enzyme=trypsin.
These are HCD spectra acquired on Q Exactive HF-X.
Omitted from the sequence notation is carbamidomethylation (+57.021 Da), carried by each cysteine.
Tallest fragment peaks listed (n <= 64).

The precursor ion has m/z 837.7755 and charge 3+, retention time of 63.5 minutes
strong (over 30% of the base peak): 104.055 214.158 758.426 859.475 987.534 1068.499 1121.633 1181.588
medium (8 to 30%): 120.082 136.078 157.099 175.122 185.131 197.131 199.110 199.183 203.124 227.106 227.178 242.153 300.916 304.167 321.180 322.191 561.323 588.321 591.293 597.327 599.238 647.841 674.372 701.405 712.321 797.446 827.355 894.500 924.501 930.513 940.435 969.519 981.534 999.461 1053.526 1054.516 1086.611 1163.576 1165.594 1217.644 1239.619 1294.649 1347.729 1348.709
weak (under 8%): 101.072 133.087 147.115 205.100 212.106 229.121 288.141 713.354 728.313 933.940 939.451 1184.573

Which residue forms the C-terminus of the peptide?
Arginine, i.e. R.

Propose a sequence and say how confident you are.
QIPEEQDIDLIMVGATGLNAVER (confident)

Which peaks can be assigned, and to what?
- 987.534: y10
- 758.426: y7
- 214.158: a2
- 859.475: y8
- 1181.588: b10
- 1068.499: b9
- 104.055: M immonium
- 930.513: y9
- 1086.611: y11
- 242.153: b2
- 227.106: internal-PE
- 1217.644: y12
- 588.321: y5
- 304.167: y2
- 701.405: y6
- 175.122: y1
- 199.183: internal-LI-CO
- 227.178: internal-LI
- 199.110: internal-PE-CO
- 969.519: y10-H2O
- 157.099: internal-VG
- 599.238: internal-PEEQD
- 1163.576: b10-H2O
- 712.321: internal-PEEQDI
- 101.072: a1
- 288.141: internal-MVG
- 229.121: internal-DI

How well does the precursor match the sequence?
The error is +14.3 ppm, given a calculated m/z of 837.7635.

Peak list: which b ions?
b2, b9 and b10.

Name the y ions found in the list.
y1, y2, y5, y6, y7, y8, y9, y10, y11 and y12.

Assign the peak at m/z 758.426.
m/z 758.426 is identified as y7, representing the last 7 residues (GLNAVER), charge 1+.